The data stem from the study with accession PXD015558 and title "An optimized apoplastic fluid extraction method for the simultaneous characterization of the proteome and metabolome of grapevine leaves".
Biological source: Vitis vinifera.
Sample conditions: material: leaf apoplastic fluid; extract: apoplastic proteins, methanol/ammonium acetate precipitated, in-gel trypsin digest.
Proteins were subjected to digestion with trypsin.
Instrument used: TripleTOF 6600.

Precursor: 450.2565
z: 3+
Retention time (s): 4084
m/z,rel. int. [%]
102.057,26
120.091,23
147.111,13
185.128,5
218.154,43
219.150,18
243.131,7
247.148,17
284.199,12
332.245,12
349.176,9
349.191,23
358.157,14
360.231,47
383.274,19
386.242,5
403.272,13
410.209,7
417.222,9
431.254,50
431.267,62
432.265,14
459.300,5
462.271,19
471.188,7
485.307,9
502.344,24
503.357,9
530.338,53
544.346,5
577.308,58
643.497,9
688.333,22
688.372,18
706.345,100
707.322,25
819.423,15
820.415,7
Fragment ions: 706.35 (y6+); 431.27 (b4+); 577.31 (y5+); 530.34 (b5+); 360.23 (b3+); 218.15 (y2+); 102.06 (immonium E); 502.34 (a5+); 349.19 (y3+); 688.33 (y6-H2O+); 462.27 (y4+); 219.15 (a2+); 247.15 (b2+); 819.42 (y7+); 432.27 (b4+ iso1); 358.16 (int(IED)); 147.11 (y1+); 403.27 (a4+); 284.20 (int(LAV)); 332.25 (a3+); 503.36 (a5+ iso1); 243.13 (int(IE)); 410.21 (y7++); 820.42 (y7+ iso1); 185.13 (int(LA))
Best candidate: VFLAVIEDLMAK
Confidence: firm
Next best: none close
Chemical formula: C63H105N13O17S | Theoretical neutral mass: 1347.7472 Da | Intensity explained: 77% | Bonds covered: 10 of 11 | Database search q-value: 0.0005 | Residues whose order the peaks leave open: V1-F2